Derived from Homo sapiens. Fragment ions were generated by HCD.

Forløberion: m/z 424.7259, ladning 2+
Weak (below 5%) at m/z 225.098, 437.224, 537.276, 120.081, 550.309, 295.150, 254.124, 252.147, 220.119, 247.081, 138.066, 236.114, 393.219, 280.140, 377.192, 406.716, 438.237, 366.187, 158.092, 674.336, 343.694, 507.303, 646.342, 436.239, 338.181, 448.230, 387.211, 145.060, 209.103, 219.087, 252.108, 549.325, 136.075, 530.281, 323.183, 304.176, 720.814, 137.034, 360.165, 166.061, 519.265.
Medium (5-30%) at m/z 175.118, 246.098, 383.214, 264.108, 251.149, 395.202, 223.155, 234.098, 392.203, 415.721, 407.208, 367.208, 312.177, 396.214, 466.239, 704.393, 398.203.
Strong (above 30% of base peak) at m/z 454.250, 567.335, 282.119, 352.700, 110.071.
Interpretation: GSHLAAHR
P(correct): 99%
Mods: none
Molecular formula: C35H57N15O10
Monoisotopic mass: 847.4413 Da
Matched intensity: 84%
Bond coverage: 7 of 7
Protein's organism: Homo sapiens
Precursor neutral mass: 847.437 Da
Annotated peaks: Imm-H = 110.071 | b2 = 145.060 | y1-NH3 = 158.092 | y1 = 175.118 | int(AH) = 209.103 | int(HL-CO) = 223.155 | int(SH) = 225.098 | int(HL) = 251.149 | a3 = 254.124 | b3-H2O = 264.108 | int(AAH) = 280.140 | b3 = 282.119 | y2-NH3 = 295.150 | y2 = 312.177 | int(SHL) = 338.181 | y6++ = 352.700 | y3-NH3 = 366.187 | a4 = 367.208 | b4-H2O = 377.192 | y3 = 383.214 | y7-H2O++ = 387.211 | b4 = 395.202 | y7++ = 396.214 | prec-H2O++ = 415.721 | y4-H2O = 436.239 | y4-NH3 = 437.224 | b5-H2O = 448.230 | y4 = 454.250 | b5 = 466.239 | b6-H2O = 519.265 | b6 = 537.276 | y5-NH3 = 550.309 | y5 = 567.335 | a7 = 646.342 | b7 = 674.336 | y6 = 704.393